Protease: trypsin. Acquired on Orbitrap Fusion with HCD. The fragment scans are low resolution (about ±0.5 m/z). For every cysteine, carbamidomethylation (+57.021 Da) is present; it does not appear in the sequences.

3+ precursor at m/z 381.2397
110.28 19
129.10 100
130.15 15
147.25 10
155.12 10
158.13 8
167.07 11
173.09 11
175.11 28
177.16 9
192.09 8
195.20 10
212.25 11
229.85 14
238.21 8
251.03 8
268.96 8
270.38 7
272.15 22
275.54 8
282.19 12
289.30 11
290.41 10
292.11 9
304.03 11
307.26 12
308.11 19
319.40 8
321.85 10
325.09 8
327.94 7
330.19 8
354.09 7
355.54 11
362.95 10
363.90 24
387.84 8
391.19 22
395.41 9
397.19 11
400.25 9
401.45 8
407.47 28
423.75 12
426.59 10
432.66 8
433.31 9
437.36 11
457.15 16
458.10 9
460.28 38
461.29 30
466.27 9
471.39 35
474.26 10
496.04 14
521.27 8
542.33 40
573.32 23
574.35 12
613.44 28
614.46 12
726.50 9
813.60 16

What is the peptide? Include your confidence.
TKVSLAAAKPR
Match probability: 99%

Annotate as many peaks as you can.
158.13  y1-NH3
175.11  y1
272.15  y2
307.26  y6^2
363.90  y7^2
400.25  y3
407.47  y8^2
457.15  y9^2
471.39  y4
521.27  y10^2
542.33  y5
613.44  y6
614.46  y6 M+1
726.50  y7
813.60  y8

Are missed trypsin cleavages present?
The count is 1, after K2.

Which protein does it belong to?
Nucleoside diphosphate kinase regulator (rnk, A0AAX3WB71), residues 2 to 12.